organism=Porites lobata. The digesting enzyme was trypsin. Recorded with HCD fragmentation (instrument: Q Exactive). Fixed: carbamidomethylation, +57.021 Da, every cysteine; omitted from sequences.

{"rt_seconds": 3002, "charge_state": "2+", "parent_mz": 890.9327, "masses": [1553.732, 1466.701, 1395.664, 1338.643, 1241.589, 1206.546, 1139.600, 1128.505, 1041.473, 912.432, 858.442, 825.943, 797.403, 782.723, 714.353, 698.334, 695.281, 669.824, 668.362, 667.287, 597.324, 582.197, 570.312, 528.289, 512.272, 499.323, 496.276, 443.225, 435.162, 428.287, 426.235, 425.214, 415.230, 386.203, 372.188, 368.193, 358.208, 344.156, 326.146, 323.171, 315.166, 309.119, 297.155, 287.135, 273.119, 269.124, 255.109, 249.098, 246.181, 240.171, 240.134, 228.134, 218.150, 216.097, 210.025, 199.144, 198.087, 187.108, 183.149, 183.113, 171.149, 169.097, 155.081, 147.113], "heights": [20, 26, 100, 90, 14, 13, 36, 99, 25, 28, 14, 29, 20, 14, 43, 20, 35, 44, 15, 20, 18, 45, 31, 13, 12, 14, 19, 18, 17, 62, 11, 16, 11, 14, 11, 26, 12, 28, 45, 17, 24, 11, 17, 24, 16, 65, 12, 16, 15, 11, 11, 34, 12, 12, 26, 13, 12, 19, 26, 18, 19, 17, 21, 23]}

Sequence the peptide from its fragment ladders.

The precursor has m/z 890.9327 and charge 2+, which gives a neutral mass of 1779.851 Da.

y series, read from the C-terminus, starting from water plus a proton (19.018):
y1 147.113: +128.095 = K
y2 246.181: +99.068 = V
y4 496.276: +250.095 = maybe S + Y; order not shown
y5 597.324: +101.048 = T
y6 668.362: +71.038 = A
y7 797.403: +129.041 = E
y8 912.432: +115.029 = D
y9 1041.473: +129.041 = E
y10 1128.505: +87.032 = S
y11 1241.589: +113.084 = L/I
y12 1338.643: +97.054 = P
y13 1395.664: +57.021 = G
y14 1466.701: +71.037 = A
y15 1553.732: +87.031 = S
Whole peptide (MH+) minus the last y ion: 227.13 = maybe A + R, or L/I + N, or Q + V; order not shown

b-ion ladder, read starting at the N-terminus, from a single proton (1.007):
b ion 228.134: +227.127 = maybe A + R, or L/I + N, or Q + V; order not shown
b ion 315.166: +87.032 = S
b ion 386.203: +71.037 = A
b ion 443.225: +57.022 = G

Reading, N- to C-terminus: <227.127>SAGPLSEDEAT<250.095>VK (unresolved stretches are given as masses). L stands for leucine or isoleucine, which have the same mass.

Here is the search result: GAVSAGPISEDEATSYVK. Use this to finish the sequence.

GAV weighs 227.127, for the gap of 227.127.
SY weighs 250.095, for the gap of 250.095.
The peptide's calculated mass is 1779.853 Da.

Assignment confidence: near certain, 99%
Peak identities:
147.113,y1
155.081,internal-GP
169.097,internal-VS-H2O
187.108,internal-VS
198.087,internal-SAG-H2O
216.097,internal-SAG
228.134,b3
246.181,y2
297.155,b4-H2O
315.166,b4
358.208,a5
368.193,b5-H2O
386.203,b5
415.230,a6
425.214,b6-H2O
443.225,b6
496.276,y4
597.324,y5
668.362,y6
669.824,y12 2+
698.334,y13 2+
797.403,y7
912.432,y8
1041.473,y9
1128.505,y10
1241.589,y11
1338.643,y12
1395.664,y13
1466.701,y14
1553.732,y15